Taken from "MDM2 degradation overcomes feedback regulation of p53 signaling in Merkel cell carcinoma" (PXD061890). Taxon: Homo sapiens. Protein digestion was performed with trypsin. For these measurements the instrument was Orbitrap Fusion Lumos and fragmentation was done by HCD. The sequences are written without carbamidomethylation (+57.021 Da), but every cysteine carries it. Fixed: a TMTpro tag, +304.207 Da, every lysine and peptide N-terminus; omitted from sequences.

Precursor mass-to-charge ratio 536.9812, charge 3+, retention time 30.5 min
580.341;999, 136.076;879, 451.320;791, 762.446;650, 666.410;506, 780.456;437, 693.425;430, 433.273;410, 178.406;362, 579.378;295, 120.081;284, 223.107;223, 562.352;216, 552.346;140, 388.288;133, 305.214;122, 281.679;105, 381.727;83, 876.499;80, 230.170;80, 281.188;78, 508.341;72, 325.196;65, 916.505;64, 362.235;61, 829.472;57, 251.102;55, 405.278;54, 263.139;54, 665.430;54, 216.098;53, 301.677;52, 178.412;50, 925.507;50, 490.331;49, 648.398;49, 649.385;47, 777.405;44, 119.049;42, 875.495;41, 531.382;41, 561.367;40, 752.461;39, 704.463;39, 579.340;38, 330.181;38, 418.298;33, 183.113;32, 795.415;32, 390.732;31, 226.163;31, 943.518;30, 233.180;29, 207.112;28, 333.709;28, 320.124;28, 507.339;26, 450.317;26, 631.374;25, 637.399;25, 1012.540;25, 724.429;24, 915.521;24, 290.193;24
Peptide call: GAFLSYSQK (99%)
Modifications: only the fixed ones; Elemental formula: C62[13C]14H119N13[15N]4O20; Monoisotopic mass: 1607.9168 Da; Mass error: +3.1 ppm; Bonds covered: 8 of 8; Protein: DNA-directed RNA polymerase I subunit RPA1 (POLR1A, O95602); Organism: Homo sapiens; Order not fixed by the main ion series: none
Annotation: 120.081 imm. F, 136.076 imm. Y, 216.098 SQ internal, 223.107 SY-CO internal, 226.163 y1 2+, 251.102 SY internal, 281.679 y2-NH3 2+, 290.193 y2 2+, 305.214 intact tag, 325.196 y3-NH3 2+, 333.709 y3 2+, 362.235 b1, 405.278 a2, 433.273 b2, 451.320 y1, 552.346 a3, 561.367 y2-H2O, 562.352 y2-NH3, 579.378 y2, 580.341 b3, 648.398 y3-H2O, 649.385 y3-NH3, 665.430 a4, 666.410 y3, 693.425 b4, 752.461 a5, 762.446 b5-H2O, 780.456 b5, 829.472 y4, 915.521 a6, 916.505 y5, 925.507 b6-H2O, 943.518 b6, 1012.540 b7-H2O